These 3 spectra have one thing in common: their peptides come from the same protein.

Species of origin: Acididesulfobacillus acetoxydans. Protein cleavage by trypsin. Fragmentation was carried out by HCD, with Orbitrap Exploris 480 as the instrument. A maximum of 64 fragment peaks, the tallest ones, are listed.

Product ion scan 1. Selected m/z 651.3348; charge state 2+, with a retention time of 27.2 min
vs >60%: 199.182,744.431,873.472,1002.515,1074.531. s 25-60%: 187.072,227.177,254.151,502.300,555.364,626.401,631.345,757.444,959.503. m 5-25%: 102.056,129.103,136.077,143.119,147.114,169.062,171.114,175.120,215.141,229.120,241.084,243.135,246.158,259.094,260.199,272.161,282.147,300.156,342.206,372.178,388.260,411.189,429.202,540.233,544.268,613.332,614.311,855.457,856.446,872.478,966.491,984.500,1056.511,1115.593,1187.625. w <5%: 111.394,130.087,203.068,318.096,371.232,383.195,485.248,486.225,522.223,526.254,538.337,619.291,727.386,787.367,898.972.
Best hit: EGIEELENQLK
Conf.: 0.99
Ion assignments:
- y8, 1002.515
- y7, 873.472
- y6, 744.431
- y5, 631.345
- b2, 187.072
- y4, 502.300
- a1, 102.056
- y8-H2O, 984.500
- int. IE, 243.135
- b4-H2O, 411.189
- b3, 300.156
- int. EE, 259.094
- y1, 147.114
- b3-H2O, 282.147
- y7-H2O, 855.457
- y1-H2O, 129.103
- b2-H2O, 169.062
- y2, 260.199
- b5-H2O, 540.233
- int. GI-CO, 143.119
- y7-NH3, 856.446
- int. IEE, 372.178
- int. EE-H2O, 241.084
- y3, 388.260
- b4, 429.202
- y5-NH3, 614.311
- y5-H2O, 613.332
- int. IE-CO, 215.141
- y9, 1115.593
- a3, 272.161
- int. GI, 171.114
- y1-NH3, 130.087
- y3-NH3, 371.232
- int. ELEN, 486.225
Another precursor seems to contribute: LLDSDMAPLVAR (2+), giving y1 175.120, b2 227.177, y2 246.158, b3 342.206, b5 544.268, y5 555.364, y6 626.401, y7 757.444, y9 959.503, y10 1074.531

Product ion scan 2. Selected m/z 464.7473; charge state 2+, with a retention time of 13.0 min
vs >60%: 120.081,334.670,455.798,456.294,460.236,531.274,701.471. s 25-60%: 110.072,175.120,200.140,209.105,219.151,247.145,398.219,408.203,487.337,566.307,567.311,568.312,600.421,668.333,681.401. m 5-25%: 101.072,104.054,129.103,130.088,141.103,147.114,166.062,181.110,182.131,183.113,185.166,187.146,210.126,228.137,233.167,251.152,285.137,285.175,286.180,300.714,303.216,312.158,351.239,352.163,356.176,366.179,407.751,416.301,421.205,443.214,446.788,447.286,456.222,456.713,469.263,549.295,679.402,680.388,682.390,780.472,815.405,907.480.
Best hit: IFHAPGMR
Conf.: 0.99
Ion assignments:
- y4, 460.236
- imm F, 120.081
- y6++, 334.670
- y5, 531.274
- imm H, 110.072
- y6, 668.333
- y1, 175.120
- b3, 398.219
- y7++, 408.203
- b5, 566.307
- a2, 233.167
- y7, 815.405
- y4-NH3, 443.214
- b4, 469.263
- imm M, 104.054
- int. FHA, 356.176
Another precursor seems to contribute: QVTLAIKR (2+), giving b2 228.137, y2 303.216, y3 416.301, y4 487.337, y5 600.421, y6 701.471

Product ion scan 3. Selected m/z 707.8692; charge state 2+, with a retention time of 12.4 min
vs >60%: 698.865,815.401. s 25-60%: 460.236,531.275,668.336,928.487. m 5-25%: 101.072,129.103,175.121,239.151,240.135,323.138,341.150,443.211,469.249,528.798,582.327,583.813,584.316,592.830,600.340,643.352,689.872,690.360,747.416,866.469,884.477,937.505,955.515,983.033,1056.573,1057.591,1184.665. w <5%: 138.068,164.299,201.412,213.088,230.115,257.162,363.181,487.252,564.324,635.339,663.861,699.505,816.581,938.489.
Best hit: ETQKIFHAPGMR
Conf.: 0.99
Ion assignments:
- y7, 815.401
- prec-H2O++, 698.865
- y8, 928.487
- y6, 668.336
- y4, 460.236
- y5, 531.275
- b5-H2O, 582.327
- b5, 600.340
- y9, 1056.573
- y9++, 528.798
- y10-NH3++, 584.316
- b3-H2O, 341.150
- y1, 175.121
- imm Q, 101.072
- y11++, 643.352
- y10++, 592.830
- b8, 955.515
- b4-H2O, 469.249
- b8-H2O, 937.505
- y4-NH3, 443.211
- b6, 747.416
- y10, 1184.665
- b7, 884.477
- b7-H2O, 866.469
- b2-H2O, 213.088
- b4, 487.252
- y3, 363.181
- b8-NH3, 938.489
- int. TQ, 230.115
- int. QK, 257.162

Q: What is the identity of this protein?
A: Aspartate-semialdehyde dehydrogenase (asd, A0A8S0WH87).

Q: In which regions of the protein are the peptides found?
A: EGIEELENQLK (161-171), ETQKIFHAPGMR (214-225), IFHAPGMR (218-225).

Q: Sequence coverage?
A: 23 of the 330 residues, or 7%.